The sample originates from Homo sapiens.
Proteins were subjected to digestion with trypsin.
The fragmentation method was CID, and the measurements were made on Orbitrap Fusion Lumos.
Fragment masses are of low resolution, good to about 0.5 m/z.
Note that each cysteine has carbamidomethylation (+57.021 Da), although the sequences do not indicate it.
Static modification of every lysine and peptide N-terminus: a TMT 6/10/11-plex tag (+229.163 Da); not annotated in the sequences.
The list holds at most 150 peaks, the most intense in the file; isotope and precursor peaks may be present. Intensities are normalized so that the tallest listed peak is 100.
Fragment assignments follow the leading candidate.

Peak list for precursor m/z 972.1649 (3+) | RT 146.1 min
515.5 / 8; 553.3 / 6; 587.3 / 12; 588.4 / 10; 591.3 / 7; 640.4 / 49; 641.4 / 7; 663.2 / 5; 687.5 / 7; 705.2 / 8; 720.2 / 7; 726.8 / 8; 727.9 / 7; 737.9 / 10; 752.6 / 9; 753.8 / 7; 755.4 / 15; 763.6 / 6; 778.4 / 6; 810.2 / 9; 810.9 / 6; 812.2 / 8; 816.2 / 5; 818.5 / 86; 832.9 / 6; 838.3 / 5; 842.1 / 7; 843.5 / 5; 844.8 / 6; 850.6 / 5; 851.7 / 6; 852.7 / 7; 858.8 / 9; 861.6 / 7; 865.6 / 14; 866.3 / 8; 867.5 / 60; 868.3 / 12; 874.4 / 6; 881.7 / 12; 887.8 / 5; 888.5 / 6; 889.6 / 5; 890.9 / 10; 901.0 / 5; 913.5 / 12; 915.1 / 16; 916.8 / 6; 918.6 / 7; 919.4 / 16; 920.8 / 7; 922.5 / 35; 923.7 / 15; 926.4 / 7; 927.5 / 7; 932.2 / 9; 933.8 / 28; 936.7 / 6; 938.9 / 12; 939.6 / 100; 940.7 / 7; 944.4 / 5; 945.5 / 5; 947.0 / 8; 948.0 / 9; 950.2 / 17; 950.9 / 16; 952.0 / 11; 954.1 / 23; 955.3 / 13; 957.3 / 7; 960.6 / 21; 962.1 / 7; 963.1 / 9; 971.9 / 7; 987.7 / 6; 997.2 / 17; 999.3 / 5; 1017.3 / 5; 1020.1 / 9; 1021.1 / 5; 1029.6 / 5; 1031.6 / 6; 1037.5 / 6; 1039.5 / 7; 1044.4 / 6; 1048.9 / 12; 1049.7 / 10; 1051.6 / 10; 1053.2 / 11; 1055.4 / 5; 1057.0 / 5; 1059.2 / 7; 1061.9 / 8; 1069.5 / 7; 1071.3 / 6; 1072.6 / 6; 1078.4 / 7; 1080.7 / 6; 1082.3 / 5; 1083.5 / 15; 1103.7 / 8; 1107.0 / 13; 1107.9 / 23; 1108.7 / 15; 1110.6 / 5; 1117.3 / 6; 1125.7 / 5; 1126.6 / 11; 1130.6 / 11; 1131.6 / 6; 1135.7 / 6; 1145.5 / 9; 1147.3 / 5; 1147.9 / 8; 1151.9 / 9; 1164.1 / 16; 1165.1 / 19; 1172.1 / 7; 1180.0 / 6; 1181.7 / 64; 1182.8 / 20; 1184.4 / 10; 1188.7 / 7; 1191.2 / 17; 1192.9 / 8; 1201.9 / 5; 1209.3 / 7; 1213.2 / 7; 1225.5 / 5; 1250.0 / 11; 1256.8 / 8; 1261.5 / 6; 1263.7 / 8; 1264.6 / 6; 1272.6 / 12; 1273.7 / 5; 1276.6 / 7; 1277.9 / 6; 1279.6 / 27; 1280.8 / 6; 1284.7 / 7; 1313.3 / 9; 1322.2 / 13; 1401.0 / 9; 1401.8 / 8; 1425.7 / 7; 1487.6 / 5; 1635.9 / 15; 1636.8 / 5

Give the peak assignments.
m/z 587.3: y5
m/z 755.4: y7 +PA
m/z 922.5: y8 +S[Phospho]
m/z 1069.5: y9 +F
m/z 1279.6: y11 +PL
m/z 932.2: y16(2+)
m/z 640.4: b4
m/z 852.7: b6 +PD
m/z 1181.7: b9 +LSE
m/z 1635.9: b13
m/z 818.5: b13(2+)
m/z 997.2: b16(2+) +PLF
m/z 1272.6: b21(2+)
m/z 1051.6: y9-H2O
m/z 1263.7: b21-H2O(2+)
m/z 1313.3: b22-H2O(2+)
m/z 867.5: y15(2+) or b14(2+)
m/z 1322.2: b22(2+) or b23-H3PO4(2+)
m/z 939.6: precursor-H3PO4(3+)
m/z 1280.8: y11 iso1

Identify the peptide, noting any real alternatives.
AILLPDLSEPNNEPLFS[Phospho]PASEVPR [almost certain]

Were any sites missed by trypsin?
Missed cleavages: none.

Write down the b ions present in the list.
b4, b6, b9, b13, b16 and b21.

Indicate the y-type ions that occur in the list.
y5, y7, y8, y9, y11 and y16.

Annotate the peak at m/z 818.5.
What appears at m/z 818.5 is b13(2+), namely the first 13 residues (AILLPDLSEPNNE), charge 2+.